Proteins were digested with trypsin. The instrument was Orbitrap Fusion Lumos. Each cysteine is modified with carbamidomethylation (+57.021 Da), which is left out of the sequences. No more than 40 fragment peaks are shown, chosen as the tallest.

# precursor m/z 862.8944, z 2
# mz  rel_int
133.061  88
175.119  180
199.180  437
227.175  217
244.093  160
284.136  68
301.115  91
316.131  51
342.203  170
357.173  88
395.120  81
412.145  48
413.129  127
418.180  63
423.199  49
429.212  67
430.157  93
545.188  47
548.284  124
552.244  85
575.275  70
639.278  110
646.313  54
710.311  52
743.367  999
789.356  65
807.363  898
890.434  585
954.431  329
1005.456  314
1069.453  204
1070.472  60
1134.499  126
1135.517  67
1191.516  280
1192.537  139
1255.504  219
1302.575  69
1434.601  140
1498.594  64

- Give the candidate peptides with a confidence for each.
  {"ILDQGEDFPASEM(+15.99)TR": "99%"}

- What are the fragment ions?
  175.119 [y(1)+]; 423.199 [y(3)+]; 552.244 [y(4)+]; 639.278 [y(5)+]; 710.311 [y(6)+]; 807.363 [y(7)+]; 954.431 [y(8)+]; 1069.453 [y(9)+]; 1255.504 [y(11)+]; 1498.594 [y(13)+]; 227.175 [b(2)+]; 342.203 [b(3)+]; 1302.575 [b(12)+]; 575.275 [y(5)-CH4SO+]; 646.313 [y(6)-CH4SO+]; 743.367 [y(7)-CH4SO+]; 789.356 [y(7)-H2O+]; 890.434 [y(8)-CH4SO+]; 1005.456 [y(9)-CH4SO+]; 1134.499 [y(10)-CH4SO+]; 1191.516 [y(11)-CH4SO+]; 1434.601 [y(13)-CH4SO+]; 199.180 [a(2)+]; 244.093 [int. DQ]; 301.115 [int. DQG]; 357.173 [int. LDQ]; 430.157 [int. DQGE]

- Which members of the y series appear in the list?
  y1, y3, y4, y5, y6, y7, y8, y9, y11 and y13.

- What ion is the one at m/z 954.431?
  For m/z 954.431, the assignment is y(8)+: the last 8 residues (FPASEMTR), charge 1+.

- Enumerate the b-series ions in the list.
  b2, b3 and b12.